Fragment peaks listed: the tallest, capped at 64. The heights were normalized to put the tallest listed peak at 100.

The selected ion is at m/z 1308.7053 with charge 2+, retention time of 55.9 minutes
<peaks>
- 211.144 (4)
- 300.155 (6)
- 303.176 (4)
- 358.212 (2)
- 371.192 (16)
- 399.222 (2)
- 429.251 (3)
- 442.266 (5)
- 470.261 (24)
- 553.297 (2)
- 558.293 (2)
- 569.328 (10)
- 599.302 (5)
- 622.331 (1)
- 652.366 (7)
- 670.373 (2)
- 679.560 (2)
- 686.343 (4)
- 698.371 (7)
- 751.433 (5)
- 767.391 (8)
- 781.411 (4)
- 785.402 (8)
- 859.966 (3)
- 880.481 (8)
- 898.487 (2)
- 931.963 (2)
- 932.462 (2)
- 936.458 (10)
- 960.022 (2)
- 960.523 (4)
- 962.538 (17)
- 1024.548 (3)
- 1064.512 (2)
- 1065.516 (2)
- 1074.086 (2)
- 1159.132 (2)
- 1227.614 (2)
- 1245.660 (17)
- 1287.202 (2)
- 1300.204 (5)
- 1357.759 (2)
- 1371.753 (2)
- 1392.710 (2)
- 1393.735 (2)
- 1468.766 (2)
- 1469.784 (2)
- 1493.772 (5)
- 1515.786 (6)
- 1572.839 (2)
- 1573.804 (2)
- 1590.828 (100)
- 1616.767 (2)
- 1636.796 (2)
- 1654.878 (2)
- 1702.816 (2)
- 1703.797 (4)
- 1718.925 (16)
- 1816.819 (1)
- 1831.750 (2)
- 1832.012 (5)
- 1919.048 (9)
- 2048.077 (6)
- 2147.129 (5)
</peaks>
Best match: AVEAVVESLKPTFPADVQIAQTFR (confident, 99%)
Modified residues: none; Calculated mass: 2615.3959 Da; Mass error: +0.1 ppm; Matched intensity: 75%; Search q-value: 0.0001; From protein: Cation or drug efflux system protein (slr0794, Q55935); Protein positions: 307-330; Measured neutral mass: 2615.396 Da; Residues whose order the peaks leave open: A1-E3, T12-F13, P14-D16, V17-I19, A20-R24
Peak identities: 622.331 is y5, 962.538 is y8, 1245.660 is y11, 1493.772 is y13, 1590.828 is y14, 1718.925 is y15, 859.966 is y15^2, 1832.012 is y16, 1919.048 is y17, 960.022 is y17^2, 2048.077 is y18, 1024.548 is y18^2, 2147.129 is y19, 1074.086 is y19^2, 1159.132 is y21^2, 300.155 is b3, 371.192 is b4, 470.261 is b5, 569.328 is b6, 698.371 is b7, 785.402 is b8, 898.487 is b9, 1371.753 is b13, 1654.878 is b16, 1573.804 is y14-NH3, 767.391 is b8-H2O, 880.481 is b9-H2O, 442.266 is a5, 670.373 is a7, 1300.204 is prec-NH3^2, 399.222 is int VEAV

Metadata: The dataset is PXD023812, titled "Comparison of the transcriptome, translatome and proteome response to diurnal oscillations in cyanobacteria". In terms of species, the sample is from Synechocystis sp. PCC 6803 substr. GT-I. Recorded for this sample: strain: PCC 6803 substrain GT-I; material: cells; medium: BG-11; setting: turbidostat photobioreactor, artificial day-night light regime, 7% CO2. The peptides result from digestion with trypsin. Run on Q Exactive HF, fragmented with HCD.